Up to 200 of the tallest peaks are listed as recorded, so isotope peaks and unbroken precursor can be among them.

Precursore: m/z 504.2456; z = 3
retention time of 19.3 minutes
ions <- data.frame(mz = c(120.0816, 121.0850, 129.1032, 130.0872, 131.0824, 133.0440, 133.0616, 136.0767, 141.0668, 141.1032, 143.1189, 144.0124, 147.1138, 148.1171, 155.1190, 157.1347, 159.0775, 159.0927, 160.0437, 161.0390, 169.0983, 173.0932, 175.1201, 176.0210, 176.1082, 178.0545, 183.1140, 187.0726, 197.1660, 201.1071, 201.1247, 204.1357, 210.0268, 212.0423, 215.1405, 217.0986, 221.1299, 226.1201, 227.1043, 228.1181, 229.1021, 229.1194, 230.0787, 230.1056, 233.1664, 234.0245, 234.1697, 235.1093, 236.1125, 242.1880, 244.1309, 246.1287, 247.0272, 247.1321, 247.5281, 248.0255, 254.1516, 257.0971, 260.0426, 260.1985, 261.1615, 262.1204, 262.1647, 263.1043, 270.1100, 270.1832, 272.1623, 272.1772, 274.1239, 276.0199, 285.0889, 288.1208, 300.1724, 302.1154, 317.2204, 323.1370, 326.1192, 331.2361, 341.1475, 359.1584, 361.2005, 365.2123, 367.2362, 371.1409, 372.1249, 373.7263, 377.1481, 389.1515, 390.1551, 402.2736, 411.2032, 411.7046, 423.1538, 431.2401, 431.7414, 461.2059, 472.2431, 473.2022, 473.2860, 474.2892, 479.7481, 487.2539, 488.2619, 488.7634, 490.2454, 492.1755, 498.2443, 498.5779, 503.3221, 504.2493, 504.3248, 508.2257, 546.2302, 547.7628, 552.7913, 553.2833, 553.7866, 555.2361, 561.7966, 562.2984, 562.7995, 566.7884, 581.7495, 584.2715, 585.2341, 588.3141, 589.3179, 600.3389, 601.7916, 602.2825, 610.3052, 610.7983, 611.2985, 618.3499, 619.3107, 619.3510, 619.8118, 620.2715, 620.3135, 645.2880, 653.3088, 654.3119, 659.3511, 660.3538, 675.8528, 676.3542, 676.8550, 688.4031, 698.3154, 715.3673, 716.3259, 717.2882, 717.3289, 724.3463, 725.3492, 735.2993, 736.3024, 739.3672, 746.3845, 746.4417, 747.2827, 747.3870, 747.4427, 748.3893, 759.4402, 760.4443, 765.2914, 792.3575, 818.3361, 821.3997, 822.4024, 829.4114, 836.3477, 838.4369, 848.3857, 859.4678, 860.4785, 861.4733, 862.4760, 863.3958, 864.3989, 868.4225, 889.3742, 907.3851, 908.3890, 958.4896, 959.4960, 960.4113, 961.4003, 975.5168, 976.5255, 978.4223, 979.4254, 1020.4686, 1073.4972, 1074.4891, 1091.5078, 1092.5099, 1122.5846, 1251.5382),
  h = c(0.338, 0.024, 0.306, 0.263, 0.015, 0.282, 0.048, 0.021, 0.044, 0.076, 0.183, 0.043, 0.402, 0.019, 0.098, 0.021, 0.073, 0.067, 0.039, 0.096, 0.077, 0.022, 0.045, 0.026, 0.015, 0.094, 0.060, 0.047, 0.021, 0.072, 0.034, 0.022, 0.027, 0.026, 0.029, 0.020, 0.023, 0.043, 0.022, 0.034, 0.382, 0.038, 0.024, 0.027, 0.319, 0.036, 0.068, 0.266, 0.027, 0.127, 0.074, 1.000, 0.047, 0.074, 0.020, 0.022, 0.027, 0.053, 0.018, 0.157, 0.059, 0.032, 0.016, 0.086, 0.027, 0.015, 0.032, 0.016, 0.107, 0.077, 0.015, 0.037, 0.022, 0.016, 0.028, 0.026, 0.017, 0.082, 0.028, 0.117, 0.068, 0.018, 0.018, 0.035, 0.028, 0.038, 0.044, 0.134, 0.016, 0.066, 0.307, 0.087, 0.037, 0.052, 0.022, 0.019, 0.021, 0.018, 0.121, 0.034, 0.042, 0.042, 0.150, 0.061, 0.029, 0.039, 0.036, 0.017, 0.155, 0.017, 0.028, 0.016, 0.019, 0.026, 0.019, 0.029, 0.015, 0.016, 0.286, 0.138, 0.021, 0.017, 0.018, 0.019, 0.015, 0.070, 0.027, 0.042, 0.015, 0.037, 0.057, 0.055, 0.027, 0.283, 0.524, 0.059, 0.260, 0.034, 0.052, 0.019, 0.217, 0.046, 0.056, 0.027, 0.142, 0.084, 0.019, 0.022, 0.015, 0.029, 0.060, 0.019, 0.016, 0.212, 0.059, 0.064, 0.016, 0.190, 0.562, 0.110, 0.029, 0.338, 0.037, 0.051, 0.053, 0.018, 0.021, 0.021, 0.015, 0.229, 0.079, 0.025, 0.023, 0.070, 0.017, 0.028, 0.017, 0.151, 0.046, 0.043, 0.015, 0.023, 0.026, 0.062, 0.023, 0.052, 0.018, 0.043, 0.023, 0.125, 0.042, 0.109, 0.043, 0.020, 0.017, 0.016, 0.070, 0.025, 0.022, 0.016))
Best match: C[+57.0215]LDFNDKDTAAIK, 0.99
PTMs: carbamidomethylation on C1; Elemental formula: C64H103N17O23S; Share of listed intensity explained: 51%; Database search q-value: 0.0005; Taxon: Kuenenia stuttgartiensis; Stretches of unproven order: D8-T9
Ions assigned: 246.1287 a2, 619.3107 y11++, 147.1138 y1, 120.0816 F immonium, 129.1032 y1-H2O, 561.7966 y10++, 618.3499 y6, 133.0440 a1, 235.1093 int DF-CO, 130.0872 y1-NH3, 619.8118 y11++ M+1, 260.1985 y2, 861.4733 y8, 488.2619 y9++, 675.8528 y12++, 562.2984 y10++ M+1, 389.1515 b3, 242.1880 y2-H2O, 975.5168 y9, 359.1584 int DKD, 746.4417 y7, 274.1239 b2, 263.1043 int DF, 676.3542 y12++ M+1, 331.2361 y3, 247.1321 a2 M+1, 244.1309 int DK, 402.2736 y4, 488.7634 y9++ M+1, 619.3510 y6 M+1, 610.3052 y11-H2O++, 610.7983 y11-NH3++, 431.2401 y8++, 620.3135 y11++ M+2, 958.4896 y9-NH3, 862.4760 y8 M+1, 377.1481 int DFN, 976.5255 y9 M+1, 600.3389 y6-H2O, 479.7481 y9-NH3++, 492.1755 int DFND, 229.1194 int LD, 373.7263 y7++, 747.4427 y7 M+1, 288.1208 int DTA, 498.2443 prec-H2O+++, 371.1409 b3-H2O, 201.1247 int LD-CO, 262.1204 int FN, 553.2833 y10-NH3++, 747.2827 b6-H2O, 236.1125 int DF-CO M+1, 270.1100 int DTA-H2O, 611.2985 y11-NH3++ M+1, 230.0787 int ND, 121.0850 F immonium M+1, 173.0932 int TA, 431.7414 y8++ M+1, 1122.5846 y10, 562.7995 y10++ M+2, 765.2914 b6, 148.1171 y1 M+1, 546.2302 b9-H2O++, 676.8550 y12++ M+2, 552.7913 y10-H2O++, 581.7495 b10-H2O++, 959.4960 y9-NH3 M+1, 473.2022 int NDKD, 365.2123 y7-NH3++, 498.5779 prec-H2O+++ M+1, 504.2493 prec+++, 555.2361 b9++, 390.1551 b3 M+1, 1251.5382 b11, 553.7866 y10-NH3++ M+1

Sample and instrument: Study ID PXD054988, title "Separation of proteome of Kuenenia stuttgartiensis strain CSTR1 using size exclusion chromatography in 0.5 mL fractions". The sample material stems from Candidatus Kuenenia stuttgartensis. Conditions of this sample: run type: fraction series; strain: CSTR1; material: cell extract; extract: size exclusion fraction F17 (0.5 mL); fraction: F17. The protease here was trypsin. Instrument: Orbitrap Fusion; fragmentation: HCD.